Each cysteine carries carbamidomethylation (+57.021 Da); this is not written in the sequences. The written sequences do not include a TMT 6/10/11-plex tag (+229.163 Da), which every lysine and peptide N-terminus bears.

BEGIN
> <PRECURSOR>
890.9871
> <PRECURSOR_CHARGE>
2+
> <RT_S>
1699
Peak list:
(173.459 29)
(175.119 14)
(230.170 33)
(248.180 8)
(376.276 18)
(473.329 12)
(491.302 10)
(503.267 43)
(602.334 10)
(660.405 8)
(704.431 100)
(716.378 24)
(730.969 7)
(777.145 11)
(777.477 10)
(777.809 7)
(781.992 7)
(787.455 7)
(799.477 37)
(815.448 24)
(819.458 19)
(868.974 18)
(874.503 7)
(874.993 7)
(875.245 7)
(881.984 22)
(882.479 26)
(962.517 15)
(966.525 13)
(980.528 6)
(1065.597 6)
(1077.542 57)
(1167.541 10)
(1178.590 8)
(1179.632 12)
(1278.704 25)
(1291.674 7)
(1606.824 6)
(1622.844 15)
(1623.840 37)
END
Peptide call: GTDVNVFN[Deamidated]TILTTR
Match probability: 99%
Chemical formula: C75[13C]4H130N19[15N]O26 | Mass error: +1.5 ppm | Share of listed intensity explained: 63% | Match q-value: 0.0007 | Protein's organism: Homo sapiens
Fragment annotation:
175.12 y1
230.17 cleaved tag
503.27 b3
602.33 b4
704.43 y6
716.38 b5
787.46 a6
815.45 b6
819.46 y7
881.98 p-H2O++
882.48 p-NH3++
962.52 b7
966.53 y8
1065.60 y9
1077.54 b8
1178.59 b9
1179.63 y10
1278.70 y11
1291.67 b10

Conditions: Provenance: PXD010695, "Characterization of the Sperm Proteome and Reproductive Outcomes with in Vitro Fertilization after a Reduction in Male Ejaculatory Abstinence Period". Sample species: Homo sapiens. The sample: material: sperm from semen; clinical group: normal. Protease: trypsin. MS/MS on Orbitrap Fusion, fragmentation by HCD.